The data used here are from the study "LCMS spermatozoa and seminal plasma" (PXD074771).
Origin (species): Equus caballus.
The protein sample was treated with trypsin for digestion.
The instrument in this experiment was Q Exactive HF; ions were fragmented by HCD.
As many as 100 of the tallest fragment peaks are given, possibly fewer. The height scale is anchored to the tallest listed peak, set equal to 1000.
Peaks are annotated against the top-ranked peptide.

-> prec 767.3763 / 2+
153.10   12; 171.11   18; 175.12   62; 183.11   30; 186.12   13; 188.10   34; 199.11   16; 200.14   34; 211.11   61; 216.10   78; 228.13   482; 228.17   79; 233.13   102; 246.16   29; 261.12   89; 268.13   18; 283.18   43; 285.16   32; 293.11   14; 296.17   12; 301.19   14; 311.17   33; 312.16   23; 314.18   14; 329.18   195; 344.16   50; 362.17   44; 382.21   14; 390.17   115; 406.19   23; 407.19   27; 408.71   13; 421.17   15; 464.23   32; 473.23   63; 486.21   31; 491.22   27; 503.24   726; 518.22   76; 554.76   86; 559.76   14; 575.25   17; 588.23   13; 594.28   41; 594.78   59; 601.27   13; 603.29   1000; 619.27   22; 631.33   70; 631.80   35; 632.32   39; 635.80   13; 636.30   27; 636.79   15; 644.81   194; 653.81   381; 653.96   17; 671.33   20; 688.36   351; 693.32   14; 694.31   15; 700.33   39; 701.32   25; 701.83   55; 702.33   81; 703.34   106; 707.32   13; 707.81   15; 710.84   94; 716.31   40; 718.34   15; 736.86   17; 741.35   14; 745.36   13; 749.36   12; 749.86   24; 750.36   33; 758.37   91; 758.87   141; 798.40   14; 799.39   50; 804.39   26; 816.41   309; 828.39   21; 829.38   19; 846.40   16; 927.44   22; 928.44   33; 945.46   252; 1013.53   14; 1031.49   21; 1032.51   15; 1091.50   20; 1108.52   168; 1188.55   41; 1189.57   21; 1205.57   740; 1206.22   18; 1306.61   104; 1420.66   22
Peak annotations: int. TP-CO 171.11; y1 175.12; int. GK 186.12; int. NT-CO 188.10; int. TP 199.11; a2 200.14; b2-NH3 211.11; int. NT 216.10; b2 228.13; int. PY-CO 233.13; y2 246.16; int. PY 261.12; int. GKP 283.18; int. YE 293.11; a3 301.19; b3-H2O 311.17; b3-NH3 312.16; int. QGK 314.18; b3 329.18; int. TPY-H2O 344.16; int. TPY 362.17; int. PYE 390.17; y3 406.19; y7++ 408.71; int. YEQ 421.17; y8-H2O++ 464.23; y8++ 473.23; y4-NH3 486.21; int. TPYE 491.22; y4 503.24; int. PYEQ 518.22; y9++ 554.76; int. PYEQG 575.25; y10-H2O++ 594.28; y10-NH3++ 594.78; y10++ 603.29; y5 631.33; b11-H2O++ 635.80; b11++ 644.81; y11++ 653.81; y6-NH3 671.33; y6 688.36; b6-H2O 700.33; b6-NH3 701.32; y12-H2O++ 701.83; y12-NH3++ 702.33; int. PYEQGK 703.34; y12++ 710.84; b6 718.34; precursor-H2O++ 758.37; precursor-NH3++ 758.87; y7-NH3 799.39; y7 816.41; b7-H2O 828.39; b7-NH3 829.38; b7 846.40; y8-H2O 927.44; y8-NH3 928.44; y8 945.46; y9-NH3 1091.50; y9 1108.52; y10-NH3 1188.55; y10 1205.57; y11 1306.61; y12 1420.66
Proposed sequence: INTPYEQGKPC[+57.0215]AR
Conf.: 75%